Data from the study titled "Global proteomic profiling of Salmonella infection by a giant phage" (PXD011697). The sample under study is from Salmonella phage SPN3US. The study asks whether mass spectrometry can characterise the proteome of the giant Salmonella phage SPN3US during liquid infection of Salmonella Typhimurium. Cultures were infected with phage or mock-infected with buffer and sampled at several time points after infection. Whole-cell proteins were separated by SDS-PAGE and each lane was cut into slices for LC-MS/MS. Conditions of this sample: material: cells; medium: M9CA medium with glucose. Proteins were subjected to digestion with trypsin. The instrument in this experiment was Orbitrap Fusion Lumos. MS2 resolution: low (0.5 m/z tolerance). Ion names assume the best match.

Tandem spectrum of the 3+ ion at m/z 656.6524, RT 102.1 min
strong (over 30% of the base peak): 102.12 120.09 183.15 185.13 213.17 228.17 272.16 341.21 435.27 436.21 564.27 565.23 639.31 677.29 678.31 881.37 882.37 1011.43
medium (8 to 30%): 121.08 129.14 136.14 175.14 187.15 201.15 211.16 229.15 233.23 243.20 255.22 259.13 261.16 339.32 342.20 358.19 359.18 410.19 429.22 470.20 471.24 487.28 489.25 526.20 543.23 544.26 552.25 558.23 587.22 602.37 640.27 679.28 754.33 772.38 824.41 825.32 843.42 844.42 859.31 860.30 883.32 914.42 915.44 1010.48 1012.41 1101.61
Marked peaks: 175.14 y1 +R | 272.16 y2 +P | 435.27 y3 +Y | 564.27 y4 +E | 677.29 y5 +L | 339.32 y5²⁺ | 824.41 y6 +F | 881.37 y7 +G | 1010.48 y8 +E | 228.17 b2 +IN | 341.21 b3 +L | 859.31 b7 | 544.26 b9²⁺ +VE | 120.09 imm(F) | 136.14 imm(Y)
Peptide: INLMEEEVEGFLEYPR [very high]
Chemical formula: C88H134N20O29S; Theoretical neutral mass: 1966.9346 Da; Explained intensity: 36%; Precursor neutral mass: 1966.935 Da